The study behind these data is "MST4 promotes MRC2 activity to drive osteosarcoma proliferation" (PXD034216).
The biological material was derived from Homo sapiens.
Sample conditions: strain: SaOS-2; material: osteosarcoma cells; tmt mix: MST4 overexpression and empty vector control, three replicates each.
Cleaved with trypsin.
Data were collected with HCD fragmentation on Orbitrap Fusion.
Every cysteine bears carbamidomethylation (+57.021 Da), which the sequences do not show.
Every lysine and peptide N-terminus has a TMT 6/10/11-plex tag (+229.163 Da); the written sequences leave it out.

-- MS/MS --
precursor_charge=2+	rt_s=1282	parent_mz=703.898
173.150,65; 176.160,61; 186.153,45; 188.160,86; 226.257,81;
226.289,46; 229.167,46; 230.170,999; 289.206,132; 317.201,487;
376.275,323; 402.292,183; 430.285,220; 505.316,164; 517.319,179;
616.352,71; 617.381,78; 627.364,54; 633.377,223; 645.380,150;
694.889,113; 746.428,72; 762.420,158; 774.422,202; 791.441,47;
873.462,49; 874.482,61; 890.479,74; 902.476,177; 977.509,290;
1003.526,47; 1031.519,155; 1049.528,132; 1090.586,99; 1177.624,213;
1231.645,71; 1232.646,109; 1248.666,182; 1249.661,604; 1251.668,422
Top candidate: SISQEQEK (0.99)
Chemical formula: C54[13C]8H105N13[15N]2O21 | Monoisotopic mass: 1405.7819 Da | Bond coverage: 7 of 7 | Protein: TBC1 domain family member 15 (TBC1D15, Q8TC07) | Position in protein: 392-399 | Species: Homo sapiens | Neutral mass: 1405.781 Da | Residues the ladder does not order: none
Annotation: 376.275 y_1 +K | 505.316 y_2 +E | 633.377 y_3 +Q | 762.420 y_4 +E | 890.479 y_5 +Q | 977.509 y_6 +S | 1090.586 y_7 +I | 317.201 b_1 +S | 430.285 b_2 +I | 517.319 b_3 +S | 645.380 b_4 +Q | 774.422 b_5 +E | 902.476 b_6 +Q | 1031.519 b_7 +E | 616.352 y_3-NH3 | 627.364 b_4-H2O | 289.206 a_1 | 402.292 a_2 | 617.381 a_4 | 746.428 a_5 | 874.482 a_6 | 1003.526 a_7 | 694.889 parent-H2O 2+ | 230.170 cleaved tag